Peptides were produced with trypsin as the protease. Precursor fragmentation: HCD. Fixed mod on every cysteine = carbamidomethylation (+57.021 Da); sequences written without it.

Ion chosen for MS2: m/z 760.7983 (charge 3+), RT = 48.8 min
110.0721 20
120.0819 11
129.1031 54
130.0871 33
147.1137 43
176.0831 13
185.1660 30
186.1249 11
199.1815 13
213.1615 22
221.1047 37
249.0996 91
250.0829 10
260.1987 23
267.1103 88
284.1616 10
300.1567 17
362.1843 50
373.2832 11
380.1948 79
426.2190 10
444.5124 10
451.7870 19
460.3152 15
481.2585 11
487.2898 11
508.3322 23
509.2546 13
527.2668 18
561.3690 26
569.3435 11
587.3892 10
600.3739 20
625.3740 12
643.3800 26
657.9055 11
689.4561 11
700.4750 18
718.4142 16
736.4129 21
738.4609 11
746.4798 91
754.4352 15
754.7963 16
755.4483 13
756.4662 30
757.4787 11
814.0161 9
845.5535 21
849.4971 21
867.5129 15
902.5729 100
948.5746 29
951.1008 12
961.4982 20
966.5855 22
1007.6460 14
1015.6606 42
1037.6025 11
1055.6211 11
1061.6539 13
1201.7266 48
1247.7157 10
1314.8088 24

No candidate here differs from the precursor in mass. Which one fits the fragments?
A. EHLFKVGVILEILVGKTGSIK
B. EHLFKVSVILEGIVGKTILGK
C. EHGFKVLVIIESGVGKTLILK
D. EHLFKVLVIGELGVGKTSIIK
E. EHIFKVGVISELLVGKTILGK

(D)
Match counts for b and y ions: 12 for A, 7 for B, 7 for C, 24 for D and 7 for E.

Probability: 99%
Fragment ions: H immonium 110.0721, F immonium 120.0819, y1-H2O 129.1031, y1-NH3 130.0871, y1 147.1137, int VL-CO 185.1660, int GK 186.1249, int VL 213.1615, b2-H2O 249.0996, y2 260.1987, b2 267.1103, int IGE 300.1567, b3-H2O 362.1843, y3 373.2832, b3 380.1948, y9 2+ 451.7870, y4 460.3152, y10 2+ 508.3322, b4-H2O 509.2546, b4 527.2668, y5 561.3690, y13 2+ 657.9055, y6 689.4561, b13 2+ 718.4142, b6-H2O 736.4129, y7 746.4798, b6 754.4352, p-H2O 3+ 754.7963, y8 845.5535, b7-H2O 849.4971, b7 867.5129, y9 902.5729, b8-H2O 948.5746, y18 2+ 951.1008, b8 966.5855, y19 2+ 1007.6460, y10 1015.6606, b9-H2O 1061.6539, y12 1201.7266, b11-H2O 1247.7157, y13 1314.8088